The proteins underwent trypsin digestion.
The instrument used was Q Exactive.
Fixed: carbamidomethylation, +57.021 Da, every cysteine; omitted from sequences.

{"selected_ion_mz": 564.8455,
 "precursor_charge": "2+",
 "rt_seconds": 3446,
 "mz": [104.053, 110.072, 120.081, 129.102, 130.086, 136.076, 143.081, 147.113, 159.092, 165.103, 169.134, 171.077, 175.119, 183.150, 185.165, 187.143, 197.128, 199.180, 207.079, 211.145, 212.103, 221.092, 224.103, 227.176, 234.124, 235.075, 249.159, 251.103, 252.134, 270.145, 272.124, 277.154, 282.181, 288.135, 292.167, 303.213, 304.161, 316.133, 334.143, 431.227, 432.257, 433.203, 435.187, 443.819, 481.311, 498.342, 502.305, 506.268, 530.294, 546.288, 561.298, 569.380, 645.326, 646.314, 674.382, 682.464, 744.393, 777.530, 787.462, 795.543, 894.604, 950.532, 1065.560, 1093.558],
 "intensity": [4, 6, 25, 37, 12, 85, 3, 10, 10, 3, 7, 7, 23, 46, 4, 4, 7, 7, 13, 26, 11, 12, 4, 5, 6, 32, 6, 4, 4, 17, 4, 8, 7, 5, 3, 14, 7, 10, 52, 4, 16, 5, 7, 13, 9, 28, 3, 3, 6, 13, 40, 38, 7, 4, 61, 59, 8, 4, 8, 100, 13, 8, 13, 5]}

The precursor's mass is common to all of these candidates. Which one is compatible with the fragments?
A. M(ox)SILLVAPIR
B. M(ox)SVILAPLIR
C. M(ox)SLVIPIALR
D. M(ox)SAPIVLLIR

B

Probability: 99%
Peak assignments:
- Imm-M, 104.05
- b2-64, 171.08
- y1, 175.12
- a2, 207.08
- b2, 235.08
- b3-64, 270.15
- int(LAP), 282.18
- b3-18, 316.13
- b3, 334.14
- y4-17, 481.31
- y4, 498.34
- y5, 569.38
- y6, 682.46
- y7, 795.54
- y8, 894.60
Probable co-eluting peptide: VPLYGVDYLIEERK, charge 3, m/z 565.31; its peaks: y1 147.11, b2 197.13, y2 303.21, y3 432.26, y4 561.30, y5 674.38, b7 744.39, y7 950.53, y8 1065.56